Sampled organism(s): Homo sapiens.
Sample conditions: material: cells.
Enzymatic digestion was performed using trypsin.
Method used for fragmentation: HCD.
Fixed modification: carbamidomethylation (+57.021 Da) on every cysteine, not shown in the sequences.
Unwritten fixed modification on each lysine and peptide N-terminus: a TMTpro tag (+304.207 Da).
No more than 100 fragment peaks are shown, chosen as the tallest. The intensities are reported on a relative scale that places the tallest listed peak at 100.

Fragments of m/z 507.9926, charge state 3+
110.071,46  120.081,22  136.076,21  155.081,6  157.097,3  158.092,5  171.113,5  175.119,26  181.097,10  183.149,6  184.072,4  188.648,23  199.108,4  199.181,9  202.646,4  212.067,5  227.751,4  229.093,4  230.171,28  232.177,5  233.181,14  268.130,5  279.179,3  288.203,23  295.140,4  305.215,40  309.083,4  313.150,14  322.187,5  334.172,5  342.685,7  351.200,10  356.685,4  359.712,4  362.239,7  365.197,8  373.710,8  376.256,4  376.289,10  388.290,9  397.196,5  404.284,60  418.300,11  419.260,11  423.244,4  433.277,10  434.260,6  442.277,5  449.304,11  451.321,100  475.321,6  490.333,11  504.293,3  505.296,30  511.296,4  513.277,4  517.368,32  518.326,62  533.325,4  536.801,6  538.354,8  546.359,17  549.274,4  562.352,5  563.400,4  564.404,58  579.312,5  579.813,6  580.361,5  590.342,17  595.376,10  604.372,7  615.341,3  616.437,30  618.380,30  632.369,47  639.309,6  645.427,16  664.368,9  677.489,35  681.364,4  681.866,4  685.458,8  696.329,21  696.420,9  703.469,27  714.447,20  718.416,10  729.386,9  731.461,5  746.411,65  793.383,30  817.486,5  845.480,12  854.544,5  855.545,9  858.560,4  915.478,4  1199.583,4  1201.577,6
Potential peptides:
#1 VNNNVLIK	99%
Modifications: only the fixed ones | Molecular formula: C56[13C]14H122N14[15N]4O18 | Bonds covered: 7 of 7 | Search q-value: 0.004 | Order not shown by the fragments: none
Explained peaks: 451.321 y1 | 564.404 y2 | 677.489 y3 | 404.284 b1 | 518.326 b2 | 632.369 b3 | 746.411 b4 | 845.480 b5 | 615.341 b3-NH3 | 729.386 b4-NH3 | 376.289 a1 | 490.333 a2 | 604.372 a3 | 718.416 a4 | 817.486 a5 | 305.215 cleaved tag